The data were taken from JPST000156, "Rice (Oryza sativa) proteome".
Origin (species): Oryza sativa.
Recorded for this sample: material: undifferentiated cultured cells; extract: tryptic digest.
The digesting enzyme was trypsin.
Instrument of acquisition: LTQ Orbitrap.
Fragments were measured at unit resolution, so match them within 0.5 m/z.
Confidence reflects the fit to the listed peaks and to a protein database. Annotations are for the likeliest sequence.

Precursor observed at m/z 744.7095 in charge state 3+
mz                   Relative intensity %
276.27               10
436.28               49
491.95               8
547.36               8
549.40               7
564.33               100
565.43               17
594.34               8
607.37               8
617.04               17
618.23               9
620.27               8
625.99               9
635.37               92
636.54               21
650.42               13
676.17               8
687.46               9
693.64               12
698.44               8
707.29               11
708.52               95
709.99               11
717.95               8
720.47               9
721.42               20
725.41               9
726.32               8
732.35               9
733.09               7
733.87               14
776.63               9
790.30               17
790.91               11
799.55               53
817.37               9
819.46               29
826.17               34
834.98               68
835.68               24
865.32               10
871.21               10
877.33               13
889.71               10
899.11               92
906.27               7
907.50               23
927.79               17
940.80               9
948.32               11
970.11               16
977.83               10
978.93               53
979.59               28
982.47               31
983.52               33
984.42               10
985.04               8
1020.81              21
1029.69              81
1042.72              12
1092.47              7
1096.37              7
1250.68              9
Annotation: y2 at 276.27; y3 at 436.28; y4 at 564.33; y5 at 635.37; y7 at 819.46; y8 at 982.47; y8²⁺ at 491.95; b5 at 620.27; b6 at 721.42; b11 at 1250.68; b14²⁺ at 799.55; b15²⁺ at 834.98; b16²⁺ at 899.11; b17²⁺ at 978.93; b18²⁺ at 1029.69; b11-H2O²⁺ at 617.04; b12-H2O²⁺ at 698.44; b15-H2O²⁺ at 826.17; b17-H2O²⁺ at 970.11; b18-H2O²⁺ at 1020.81; y4 isotope at 565.43; y5 isotope at 636.54
Peptide: AKEQYTPFVSVYALAQC(+57.02)TR (confident)
PTMs: carbamidomethylation on C17
Calculated monoisotopic mass: 2231.1045 Da
Intensity explained: 60%
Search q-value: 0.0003
Observed mass: 2231.107 Da
Residues whose order the peaks leave open: A1-Y5, P7-V11, A13-L14